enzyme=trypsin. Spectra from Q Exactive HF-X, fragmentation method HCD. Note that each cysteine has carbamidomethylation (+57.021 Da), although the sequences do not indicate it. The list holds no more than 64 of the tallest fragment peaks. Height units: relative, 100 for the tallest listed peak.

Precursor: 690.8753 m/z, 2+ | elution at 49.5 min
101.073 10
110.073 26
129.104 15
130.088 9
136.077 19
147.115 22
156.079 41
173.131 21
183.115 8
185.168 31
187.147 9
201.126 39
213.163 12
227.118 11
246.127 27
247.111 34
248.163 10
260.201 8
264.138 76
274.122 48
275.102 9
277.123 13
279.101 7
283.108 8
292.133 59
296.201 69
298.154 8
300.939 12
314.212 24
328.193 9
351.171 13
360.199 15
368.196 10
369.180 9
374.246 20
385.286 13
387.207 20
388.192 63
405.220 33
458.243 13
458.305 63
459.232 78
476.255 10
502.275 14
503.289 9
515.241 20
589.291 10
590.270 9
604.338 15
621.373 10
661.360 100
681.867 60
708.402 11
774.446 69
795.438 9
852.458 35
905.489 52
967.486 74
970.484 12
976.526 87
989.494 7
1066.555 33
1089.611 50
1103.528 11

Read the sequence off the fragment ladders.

The 2+ precursor ion, m/z 690.8753, has neutral mass 1379.736 Da.

Starting from water plus a proton (19.018), the y series reads from the C-terminus:
y1 147.115: +128.097 = K
y2 260.201: +113.086 = L/I
y3 374.246: +114.045 = N
y4 503.289: +129.043 = E
y5 604.338: +101.049 = T
y6 661.360: +57.022 = G
y7 774.446: +113.086 = L/I
y8 905.489: +131.043 = M
y9 976.526: +71.037 = A
y10 1089.611: +113.085 = L/I
Gap from the last y ion to MH+: 291.13 = a gap consistent with Q + Y

b series | from N-terminus | start H+ (1.007):
b2 292.133: +291.126 = a gap consistent with Q + Y
b3 405.220: +113.087 = L/I
b4 476.255: +71.035 = A

Result: [291.126 Da]LAMLGTENLK, incomplete where a mass is shown. Leu and Ile weigh the same, so both are written L.

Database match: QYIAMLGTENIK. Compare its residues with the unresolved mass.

291.126 = QY (calculated 291.122)
Peptide mass: 1379.712 Da (calculated).

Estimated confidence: firm, 99%
Assignments: 661.360: y6, 976.526: y9, 459.232: b4-NH3, 264.138: a2, 774.446: y7, 388.192: b3-NH3, 681.867: precursor-H2O²⁺, 292.133: b2, 905.489: y8, 1089.611: y10, 274.122: b2-H2O, 405.220: b3, 147.115: y1, 374.246: y3, 387.207: b3-H2O, 136.077: imm(Y), 604.338: y5, 129.104: y1-H2O, 458.243: b4-H2O, 1103.528: b10-H2O, 101.073: a1, 589.291: b5-H2O, 476.255: b4, 503.289: y4, 590.270: b5-NH3, 130.088: y1-NH3, 260.201: y2, 989.494: b9-H2O
Probable second peptide in the scan: LSLVDGSSYPLTK (2+, m/z 690.38): 201.126: b2, 248.163: y2, 314.212: b3, 458.305: y4, 621.373: y5, 708.402: y6, 795.438: y7, 852.458: y8, 967.486: y9, 1066.555: y10